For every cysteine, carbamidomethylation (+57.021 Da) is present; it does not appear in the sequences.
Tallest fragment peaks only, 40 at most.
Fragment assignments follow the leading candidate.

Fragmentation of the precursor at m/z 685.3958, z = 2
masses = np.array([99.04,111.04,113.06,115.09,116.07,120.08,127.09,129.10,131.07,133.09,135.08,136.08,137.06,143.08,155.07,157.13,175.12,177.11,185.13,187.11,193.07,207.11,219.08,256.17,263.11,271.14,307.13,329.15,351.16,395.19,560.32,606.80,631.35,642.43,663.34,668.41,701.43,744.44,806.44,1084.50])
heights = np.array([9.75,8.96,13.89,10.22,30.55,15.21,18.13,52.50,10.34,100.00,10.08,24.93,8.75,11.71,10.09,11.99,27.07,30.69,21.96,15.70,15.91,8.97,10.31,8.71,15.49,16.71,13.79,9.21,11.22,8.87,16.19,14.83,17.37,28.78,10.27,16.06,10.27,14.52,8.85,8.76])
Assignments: y1-H2O+ = 129.10; a2+ = 157.13; b2+ = 185.13; b3+ = 256.17; y6+ = 560.32; y7+ = 631.35; y8+ = 744.44
Putative peptide: IAAEQLLAGGAGK(carb)K
Confidence: speculative
Neutral mass: 1368.777 Da

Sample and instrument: The biological source of the sample is Candidatus Nitrospira inopinata. Digestion was done with trypsin. The peptide ions were fragmented by HCD; the mass spectrometer was Q Exactive HF.